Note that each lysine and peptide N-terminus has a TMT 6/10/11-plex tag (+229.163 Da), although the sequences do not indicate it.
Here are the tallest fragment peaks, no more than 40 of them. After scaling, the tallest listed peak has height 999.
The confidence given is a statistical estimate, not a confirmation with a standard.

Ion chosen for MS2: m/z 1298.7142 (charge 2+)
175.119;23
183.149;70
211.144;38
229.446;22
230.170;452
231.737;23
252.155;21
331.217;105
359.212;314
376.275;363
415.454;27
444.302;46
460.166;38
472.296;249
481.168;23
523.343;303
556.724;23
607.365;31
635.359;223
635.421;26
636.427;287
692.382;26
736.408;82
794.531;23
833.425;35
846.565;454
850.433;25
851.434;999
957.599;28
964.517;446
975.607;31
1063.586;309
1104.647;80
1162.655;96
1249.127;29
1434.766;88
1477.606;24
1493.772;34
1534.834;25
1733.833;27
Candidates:
1. ELYTDIVVNTDEEPILFK | high
PTMs: only the fixed ones
Precursor error: +1.9 ppm
Cleavages seen: 14 of 17
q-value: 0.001
Source protein: Ubiquitin carboxyl-terminal hydrolase (Usp14, Q9VKZ8)
Protein positions: 13-30
Organism: Drosophila melanogaster
Precursor neutral mass: 2595.414 Da
Assigned peaks:
175.119;23 n/a
183.149;70 internal PI-CO
211.144;38 internal PI
229.446;22 n/a
230.170;452 cleaved tag
231.737;23 n/a
252.155;21 n/a
331.217;105 a1
359.212;314 b1
376.275;363 y1
415.454;27 n/a
444.302;46 a2
460.166;38 internal NTDE
472.296;249 b2
481.168;23 n/a
523.343;303 y2
556.724;23 n/a
607.365;31 a3
635.359;223 b3
635.421;26 n/a
636.427;287 y3
692.382;26 n/a
736.408;82 b4
794.531;23 n/a
833.425;35 b5-H2O
846.565;454 y5
850.433;25 n/a
851.434;999 b5
957.599;28 y6-H2O
964.517;446 b6
975.607;31 y6
1063.586;309 b7
1104.647;80 y7
1162.655;96 b8
1249.127;29 n/a
1434.766;88 y10
1477.606;24 n/a
1493.772;34 n/a
1534.834;25 n/a
1733.833;27 b13-NH3

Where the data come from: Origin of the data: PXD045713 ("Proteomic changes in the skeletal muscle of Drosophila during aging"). The sample material stems from Drosophila melanogaster. Conditions of this sample: run type: fraction series; strain: w1118; material: thorax (skeletal muscle), male; mixed conditions: age 1 week and 8 weeks; fraction: 12. The protein sample was treated with trypsin for digestion. The peptide ions were fragmented by HCD; the mass spectrometer was Orbitrap Fusion.